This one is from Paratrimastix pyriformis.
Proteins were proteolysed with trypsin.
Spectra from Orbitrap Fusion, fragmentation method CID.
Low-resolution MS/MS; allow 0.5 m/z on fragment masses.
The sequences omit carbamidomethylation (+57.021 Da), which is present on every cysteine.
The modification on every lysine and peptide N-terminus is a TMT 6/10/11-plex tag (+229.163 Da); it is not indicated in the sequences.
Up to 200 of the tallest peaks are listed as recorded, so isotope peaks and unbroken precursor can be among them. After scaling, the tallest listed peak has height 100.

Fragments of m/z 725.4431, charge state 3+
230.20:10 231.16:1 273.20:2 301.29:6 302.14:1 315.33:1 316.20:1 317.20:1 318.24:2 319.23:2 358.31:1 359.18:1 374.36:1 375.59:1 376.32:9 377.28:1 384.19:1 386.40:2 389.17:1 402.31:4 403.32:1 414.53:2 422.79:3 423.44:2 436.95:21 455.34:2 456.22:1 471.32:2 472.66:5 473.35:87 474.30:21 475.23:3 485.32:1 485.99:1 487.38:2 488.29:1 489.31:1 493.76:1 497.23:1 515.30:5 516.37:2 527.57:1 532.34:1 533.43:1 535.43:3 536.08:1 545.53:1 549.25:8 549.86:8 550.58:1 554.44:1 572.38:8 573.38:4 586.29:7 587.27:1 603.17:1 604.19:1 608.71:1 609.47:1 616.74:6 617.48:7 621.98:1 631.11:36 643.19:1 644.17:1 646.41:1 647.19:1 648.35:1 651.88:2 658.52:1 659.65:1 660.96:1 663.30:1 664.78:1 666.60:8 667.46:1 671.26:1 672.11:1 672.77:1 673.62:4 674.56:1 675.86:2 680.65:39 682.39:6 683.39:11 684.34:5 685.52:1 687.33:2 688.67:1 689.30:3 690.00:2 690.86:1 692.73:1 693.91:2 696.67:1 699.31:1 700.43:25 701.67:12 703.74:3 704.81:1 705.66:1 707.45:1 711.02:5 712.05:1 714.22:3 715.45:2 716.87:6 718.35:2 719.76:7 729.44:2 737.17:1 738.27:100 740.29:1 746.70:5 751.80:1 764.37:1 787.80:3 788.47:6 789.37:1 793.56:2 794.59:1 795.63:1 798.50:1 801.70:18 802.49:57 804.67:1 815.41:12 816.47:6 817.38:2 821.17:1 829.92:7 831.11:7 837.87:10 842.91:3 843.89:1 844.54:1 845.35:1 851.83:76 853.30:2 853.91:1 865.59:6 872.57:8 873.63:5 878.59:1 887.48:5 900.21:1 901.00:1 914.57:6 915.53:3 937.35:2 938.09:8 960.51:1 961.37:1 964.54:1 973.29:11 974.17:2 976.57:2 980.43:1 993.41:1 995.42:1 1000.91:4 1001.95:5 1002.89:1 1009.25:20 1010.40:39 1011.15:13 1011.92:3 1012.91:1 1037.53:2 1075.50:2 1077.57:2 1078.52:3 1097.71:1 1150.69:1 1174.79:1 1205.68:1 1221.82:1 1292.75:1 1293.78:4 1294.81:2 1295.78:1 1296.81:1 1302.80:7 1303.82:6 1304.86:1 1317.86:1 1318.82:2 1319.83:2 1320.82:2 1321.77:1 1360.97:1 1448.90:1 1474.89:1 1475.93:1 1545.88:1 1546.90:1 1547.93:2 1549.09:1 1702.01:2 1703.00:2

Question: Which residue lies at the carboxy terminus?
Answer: K, that is, lysine.

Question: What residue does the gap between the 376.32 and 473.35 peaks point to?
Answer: The gap equals 97.03 and corresponds to proline (P), which has a residue mass of 97.05.

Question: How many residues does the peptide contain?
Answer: Length: 13 residues.

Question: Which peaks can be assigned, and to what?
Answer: 376.32 = y1 +K, 473.35 = y2 +P, 572.38 = y3 +V, 700.43 = y4 +Q, 815.41 = y5 +D, 914.57 = y6 +V, 1077.57 = y7 +Y, 1302.80 = y9 +PQ, 301.29 = b1 +A, 402.31 = b2 +T, 515.30 = b3 +I, 872.57 = b4 +K, 436.95 = b4++, 549.86 = b6++ +PQ, 631.11 = b7++ +Y, 680.65 = b8++ +V, 738.27 = b9++ +D, 801.70 = b10++ +Q, 851.83 = b11++ +V, 682.39 = y4-H2O, 683.39 = y4-NH3, 377.28 = y1 isotope, 403.32 = b2 isotope, 474.30 = y2 isotope, 516.37 = b3 isotope, 573.38 = y3 isotope, 684.34 = y4-NH3 isotope, 816.47 = y5 isotope, 873.63 = b4 isotope, 915.53 = y6 isotope, 1303.82 = y9 isotope

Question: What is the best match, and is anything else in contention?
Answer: ATIKPQYVDQVPK
Confidence: 99%
Other candidates: none

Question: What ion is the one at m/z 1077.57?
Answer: The identity of the m/z 1077.57 peak is y7: the last 7 residues (YVDQVPK), charge 1+.

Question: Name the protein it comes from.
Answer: ATP-binding cassette sub-family E member 1 (PAPYR_11696, A0ABQ8U5P2), residues 183 to 195.